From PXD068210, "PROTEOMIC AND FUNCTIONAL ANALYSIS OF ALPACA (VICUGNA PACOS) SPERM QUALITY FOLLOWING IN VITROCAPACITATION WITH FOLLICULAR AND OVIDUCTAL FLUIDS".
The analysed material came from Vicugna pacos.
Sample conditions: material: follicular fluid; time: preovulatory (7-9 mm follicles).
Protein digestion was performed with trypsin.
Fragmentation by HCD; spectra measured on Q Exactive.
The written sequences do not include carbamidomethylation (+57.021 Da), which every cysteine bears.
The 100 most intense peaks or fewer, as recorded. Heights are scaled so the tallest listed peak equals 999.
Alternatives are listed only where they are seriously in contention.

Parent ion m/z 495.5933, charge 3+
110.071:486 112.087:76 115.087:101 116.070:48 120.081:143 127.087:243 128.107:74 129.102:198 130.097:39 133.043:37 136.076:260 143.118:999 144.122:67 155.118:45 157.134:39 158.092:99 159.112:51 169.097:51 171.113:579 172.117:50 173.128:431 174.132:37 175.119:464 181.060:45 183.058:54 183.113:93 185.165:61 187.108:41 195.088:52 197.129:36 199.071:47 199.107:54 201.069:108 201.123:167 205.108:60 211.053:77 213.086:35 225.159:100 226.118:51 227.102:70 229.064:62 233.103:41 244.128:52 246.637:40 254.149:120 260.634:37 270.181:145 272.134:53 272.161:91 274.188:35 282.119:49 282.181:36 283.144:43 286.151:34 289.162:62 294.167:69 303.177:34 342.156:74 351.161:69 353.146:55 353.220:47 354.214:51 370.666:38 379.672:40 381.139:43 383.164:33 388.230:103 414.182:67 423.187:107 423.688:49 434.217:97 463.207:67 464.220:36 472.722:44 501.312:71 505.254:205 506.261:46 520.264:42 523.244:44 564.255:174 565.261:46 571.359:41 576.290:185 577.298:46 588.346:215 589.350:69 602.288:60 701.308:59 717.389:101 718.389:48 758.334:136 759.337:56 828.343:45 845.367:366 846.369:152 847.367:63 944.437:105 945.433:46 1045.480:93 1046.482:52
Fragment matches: 143.118 = a2 | 171.113 = b2 | 110.071 = imm. H | 175.119 = y1 | 173.128 = internal VT-CO | 845.367 = y7 | 564.255 = y4 | 201.123 = internal VT | 846.369 = y7 13C | 270.181 = b3 | 758.334 = y6 | 254.149 = internal AVT-H2O | 423.187 = y7(2+) | 944.437 = y8 | 158.092 = y1-NH3 | 1045.480 = y9 | 183.113 = internal VT-H2O | 272.161 = internal AVT | 112.087 = imm. R-NH3 | 342.156 = y5-H2O(2+) | 351.161 = y5(2+) | 144.122 = a2 13C | 463.207 = y3 | 414.182 = y7-H2O(2+) | 847.367 = y7 13C2 | 701.308 = y5 | 759.337 = y6 13C | 244.128 = internal VSG | 1046.482 = y9 13C | 195.088 = internal GH | 226.118 = internal VSG-H2O | 169.097 = internal VS-H2O | 159.112 = internal VS-CO | 172.117 = b2 13C | 282.119 = internal SGH | 423.688 = y7(2+) 13C | 945.433 = y8 13C | 565.261 = y4 13C | 828.343 = y7-NH3 | 472.722 = y8(2+) | 523.244 = y9(2+) | 187.108 = internal VS | 379.672 = y6(2+) | 370.666 = y6-H2O(2+) | 133.043 = imm. C(cam) | 174.132 = internal VT-CO 13C | 303.177 = y2 | 286.151 = y2-NH3 | 383.164 = internal SGHT
Proposed peptides:
- GLVAVTVSGHTCQR [very strong]
Molecular formula: C61H105N21O20S
Theoretical neutral mass: 1483.7565 Da
Precursor error: +1.0 ppm
Intensity explained: 62%
Cleavages seen: 11 of 13
Species: Vicugna pacos